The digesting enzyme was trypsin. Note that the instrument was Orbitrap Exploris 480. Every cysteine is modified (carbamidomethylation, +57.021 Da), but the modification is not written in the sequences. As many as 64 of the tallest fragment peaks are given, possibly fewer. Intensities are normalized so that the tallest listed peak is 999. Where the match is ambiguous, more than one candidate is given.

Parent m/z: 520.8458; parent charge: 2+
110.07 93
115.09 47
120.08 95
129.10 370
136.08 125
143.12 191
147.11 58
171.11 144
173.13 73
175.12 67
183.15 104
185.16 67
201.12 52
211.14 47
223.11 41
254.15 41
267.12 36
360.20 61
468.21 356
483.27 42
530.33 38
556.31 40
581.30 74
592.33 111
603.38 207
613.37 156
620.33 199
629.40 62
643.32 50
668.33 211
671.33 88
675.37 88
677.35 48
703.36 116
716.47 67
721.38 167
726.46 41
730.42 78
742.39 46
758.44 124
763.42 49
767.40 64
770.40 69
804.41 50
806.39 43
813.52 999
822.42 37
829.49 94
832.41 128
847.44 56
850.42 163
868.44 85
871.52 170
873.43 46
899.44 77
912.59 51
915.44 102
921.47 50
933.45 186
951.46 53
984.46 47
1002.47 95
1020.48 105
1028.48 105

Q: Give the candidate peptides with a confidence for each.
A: KVPITTLLR (prob. 99%)

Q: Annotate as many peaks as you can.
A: 175.12 y1, 211.14 b2-NH3, 603.38 y5, 716.47 y6, 813.52 y7, 912.59 y8

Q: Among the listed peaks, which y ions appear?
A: y1, y5, y6, y7 and y8.

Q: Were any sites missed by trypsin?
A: Yes: after K1 (1 in all).